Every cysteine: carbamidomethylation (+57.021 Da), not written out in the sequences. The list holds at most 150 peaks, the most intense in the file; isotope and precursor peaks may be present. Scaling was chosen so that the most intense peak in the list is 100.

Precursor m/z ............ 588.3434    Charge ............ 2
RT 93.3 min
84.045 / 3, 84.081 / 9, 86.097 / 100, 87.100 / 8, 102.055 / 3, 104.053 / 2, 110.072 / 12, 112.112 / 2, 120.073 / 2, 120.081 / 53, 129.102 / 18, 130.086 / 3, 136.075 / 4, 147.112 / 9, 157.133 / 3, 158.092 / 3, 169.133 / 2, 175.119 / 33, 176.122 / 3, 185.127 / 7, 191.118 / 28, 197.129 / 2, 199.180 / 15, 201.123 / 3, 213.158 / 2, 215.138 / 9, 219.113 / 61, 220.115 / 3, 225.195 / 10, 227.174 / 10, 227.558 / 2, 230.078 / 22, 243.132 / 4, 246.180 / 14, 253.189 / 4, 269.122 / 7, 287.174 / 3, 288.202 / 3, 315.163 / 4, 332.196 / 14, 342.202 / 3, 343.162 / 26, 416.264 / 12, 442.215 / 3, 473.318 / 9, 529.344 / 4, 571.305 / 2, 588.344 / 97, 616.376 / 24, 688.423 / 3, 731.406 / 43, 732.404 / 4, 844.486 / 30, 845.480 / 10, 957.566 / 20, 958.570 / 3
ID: FALLDSLGALR, 99%
Monoisotopic mass: 1174.6710 Da
Mass error: +1.1 ppm
Bond coverage: 8 of 10
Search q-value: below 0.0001
Observed mass: 1174.672 Da
Peaks accounted for: 175.119 y1, 288.202 y2, 416.264 y4, 529.344 y5, 616.376 y6, 731.406 y7, 844.486 y8, 957.566 y9, 219.113 b2, 332.196 b3, 158.092 y1-NH3, 191.118 a2, 588.344 p^2, 157.133 internal-AL-CO, 185.127 internal-AL, 199.180 internal-LL-CO, 201.123 internal-SL, 227.174 internal-LL, 342.202 internal-LLD, 86.097 imm L/I, 120.081 imm F, 87.100 imm L/I M+1, 176.122 y1 M+1, 220.115 b2 M+1, 732.404 y7 M+1, 958.570 y9 M+1

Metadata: Derived from Myxococcus xanthus DK 1622. Conditions of this sample: strain: DK1622 derivative. Proteins were subjected to digestion with trypsin. Instrument = Q Exactive.